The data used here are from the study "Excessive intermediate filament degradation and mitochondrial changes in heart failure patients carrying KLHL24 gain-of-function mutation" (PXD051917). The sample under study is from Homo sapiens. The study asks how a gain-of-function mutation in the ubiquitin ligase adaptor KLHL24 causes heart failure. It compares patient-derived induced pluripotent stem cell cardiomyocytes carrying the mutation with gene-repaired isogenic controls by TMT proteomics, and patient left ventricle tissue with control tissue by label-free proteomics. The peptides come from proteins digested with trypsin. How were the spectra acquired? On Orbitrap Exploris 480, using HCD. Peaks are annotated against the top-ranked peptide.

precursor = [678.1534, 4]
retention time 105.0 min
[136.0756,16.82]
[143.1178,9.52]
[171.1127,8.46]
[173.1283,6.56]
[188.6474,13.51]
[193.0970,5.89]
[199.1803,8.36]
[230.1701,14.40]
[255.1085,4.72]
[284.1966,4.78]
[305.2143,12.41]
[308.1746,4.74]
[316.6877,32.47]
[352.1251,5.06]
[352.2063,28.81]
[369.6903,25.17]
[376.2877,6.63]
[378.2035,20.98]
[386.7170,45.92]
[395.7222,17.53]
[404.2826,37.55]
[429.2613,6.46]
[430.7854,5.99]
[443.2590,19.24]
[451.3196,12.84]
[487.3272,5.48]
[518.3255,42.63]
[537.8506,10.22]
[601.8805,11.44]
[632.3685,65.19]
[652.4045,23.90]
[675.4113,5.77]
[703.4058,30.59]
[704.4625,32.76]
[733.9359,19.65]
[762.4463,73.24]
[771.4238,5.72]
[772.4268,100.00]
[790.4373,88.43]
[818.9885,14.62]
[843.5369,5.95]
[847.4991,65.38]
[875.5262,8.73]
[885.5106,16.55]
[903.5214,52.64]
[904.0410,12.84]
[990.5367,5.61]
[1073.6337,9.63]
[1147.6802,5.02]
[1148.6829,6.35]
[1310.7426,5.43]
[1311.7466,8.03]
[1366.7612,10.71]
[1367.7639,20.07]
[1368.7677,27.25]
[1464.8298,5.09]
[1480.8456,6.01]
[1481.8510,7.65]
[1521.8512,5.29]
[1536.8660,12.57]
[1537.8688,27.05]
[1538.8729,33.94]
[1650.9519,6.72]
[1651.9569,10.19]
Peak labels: 451.32 [y1], 704.46 [y4], 430.79 [y5++], 487.33 [y6++], 537.85 [y7++], 601.88 [y8++], 652.40 [y9++], 733.94 [y10++], 762.45 [y11++], 818.99 [y12++], 847.50 [y13++], 904.04 [y14++], 404.28 [b1], 518.33 [b2], 632.37 [b3], 703.41 [b4], 790.44 [b5], 903.52 [b6], 1073.63 [b8], 843.54 [y5-NH3], 772.43 [b5-H2O], 885.51 [b6-H2O], 376.29 [a1], 675.41 [a4], 875.53 [a6], 143.12 [int. IG-CO], 171.11 [int. IG], 284.20 [int. LIG], 136.08 [imm. Y], 305.21 [intact tag]
Leading candidate: [TMTpro]-VNNASLIGLGYTQTLRPGVK[TMTpro] 99%
Chemical formula: C109[13C]14H207N29[15N]4O34
Precursor mass error: +0.4 ppm
Cleavages seen: 17 of 19
From protein: Non-selective voltage-gated ion channel VDAC3 (VDAC3, Q9Y277)
Residues: 237-256
Species: Homo sapiens
Precursor neutral mass: 2708.584 Da